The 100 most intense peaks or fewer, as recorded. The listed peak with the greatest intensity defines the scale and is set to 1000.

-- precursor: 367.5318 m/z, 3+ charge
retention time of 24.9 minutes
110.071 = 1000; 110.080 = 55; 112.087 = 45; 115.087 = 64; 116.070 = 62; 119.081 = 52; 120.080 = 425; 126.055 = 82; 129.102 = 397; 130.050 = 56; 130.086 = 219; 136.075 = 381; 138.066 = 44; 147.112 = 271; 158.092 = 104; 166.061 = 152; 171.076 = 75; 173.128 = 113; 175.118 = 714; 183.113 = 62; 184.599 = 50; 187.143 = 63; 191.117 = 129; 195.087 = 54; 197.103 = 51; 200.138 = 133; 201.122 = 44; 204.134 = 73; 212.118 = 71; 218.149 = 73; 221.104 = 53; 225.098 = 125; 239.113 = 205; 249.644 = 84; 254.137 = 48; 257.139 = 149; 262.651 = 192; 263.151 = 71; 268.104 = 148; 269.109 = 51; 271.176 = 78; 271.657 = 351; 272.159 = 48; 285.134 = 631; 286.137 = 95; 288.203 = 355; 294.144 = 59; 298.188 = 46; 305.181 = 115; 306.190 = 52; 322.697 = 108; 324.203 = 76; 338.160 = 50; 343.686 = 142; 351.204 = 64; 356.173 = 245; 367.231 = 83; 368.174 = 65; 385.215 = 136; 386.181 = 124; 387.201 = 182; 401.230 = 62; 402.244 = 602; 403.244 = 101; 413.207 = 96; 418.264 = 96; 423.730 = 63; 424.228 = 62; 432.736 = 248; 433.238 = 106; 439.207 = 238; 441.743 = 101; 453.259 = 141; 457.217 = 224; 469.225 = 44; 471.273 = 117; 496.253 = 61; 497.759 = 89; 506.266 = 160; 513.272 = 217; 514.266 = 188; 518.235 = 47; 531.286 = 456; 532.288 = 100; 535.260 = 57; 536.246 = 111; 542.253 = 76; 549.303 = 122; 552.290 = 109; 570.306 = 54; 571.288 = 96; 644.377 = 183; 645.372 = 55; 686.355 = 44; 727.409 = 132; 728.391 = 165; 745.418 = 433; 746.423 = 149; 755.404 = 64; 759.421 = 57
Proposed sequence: AFHTIENIR [almost certain]
Precursor error: -3.5 ppm
Explained intensity: 58%
Backbone bonds with an ion: 7 of 8
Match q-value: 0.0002
Observed mass: 1099.574 Da
Order taken from the database: A1-F2
Annotation: {"175.118": "y1", "288.203": "y2", "402.244": "y3", "531.286": "y4", "644.377": "y5", "745.418": "y6", "441.743": "y7++", "356.173": "b3", "457.217": "b4", "570.306": "b5", "158.092": "y1-NH3", "271.176": "y2-NH3", "385.215": "y3-NH3", "513.272": "y4-H2O", "514.266": "y4-NH3", "257.139": "y4-H2O++", "727.409": "y6-H2O", "728.391": "y6-NH3", "432.736": "y7-H2O++", "506.266": "y8-H2O++", "338.160": "b3-H2O", "439.207": "b4-H2O", "552.290": "b5-H2O", "191.117": "a2", "221.104": "int(HT-H2O)", "239.113": "int(HT)", "285.134": "int(FH)", "368.174": "int(FHT-H2O)", "386.181": "int(FHT)", "110.071": "immonium H", "112.087": "immonium R-NH3", "120.080": "immonium F", "286.137": "int(FH) isotope", "403.244": "y3 isotope", "433.238": "y7-H2O++ isotope", "532.288": "y4 isotope", "746.423": "y6 isotope"}

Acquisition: Digestion protease: trypsin. Fragmentation: HCD; instrument: Orbitrap Exploris 480.